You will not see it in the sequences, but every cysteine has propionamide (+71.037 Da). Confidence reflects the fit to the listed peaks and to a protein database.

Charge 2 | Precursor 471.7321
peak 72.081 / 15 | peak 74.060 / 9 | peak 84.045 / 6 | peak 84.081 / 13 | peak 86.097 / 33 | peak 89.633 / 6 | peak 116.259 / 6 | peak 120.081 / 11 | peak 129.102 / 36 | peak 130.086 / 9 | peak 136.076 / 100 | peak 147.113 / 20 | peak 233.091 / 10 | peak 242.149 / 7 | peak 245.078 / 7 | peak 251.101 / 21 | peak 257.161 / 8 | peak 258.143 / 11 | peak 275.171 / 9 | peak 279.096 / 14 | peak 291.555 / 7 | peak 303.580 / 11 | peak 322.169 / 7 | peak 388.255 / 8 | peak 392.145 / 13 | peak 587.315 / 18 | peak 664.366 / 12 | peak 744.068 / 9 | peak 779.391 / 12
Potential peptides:
* YDEFIQK (confidence 0.99)
Precursor error: +0.2 ppm
Explained intensity: 78%
Observed mass: 941.450 Da
Fragment assignments: 147.113 (y(1)), 275.171 (y(2)), 388.255 (y(3)), 664.366 (y(5)), 779.391 (y(6)), 279.096 (b(2)), 129.102 (y(1)-H2O), 130.086 (y(1)-NH3), 257.161 (y(2)-H2O), 258.143 (y(2)-NH3), 251.101 (a(2)), 242.149 (IQ internal), 245.078 (DE internal), 392.145 (DEF internal), 84.045 (immonium E-H2O), 84.081 (immonium K-NH3), 86.097 (immonium L/I), 120.081 (immonium F), 136.076 (immonium Y)

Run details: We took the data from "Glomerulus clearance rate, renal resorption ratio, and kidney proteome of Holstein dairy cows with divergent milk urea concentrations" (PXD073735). The sample was sourced from Bos taurus. Conditions of this sample: strain: German Holstein; material: kidney cortex and medulla; medium: total mixed ration, 15% crude protein. The peptides come from proteins digested with trypsin. Data were collected on Q Exactive HF.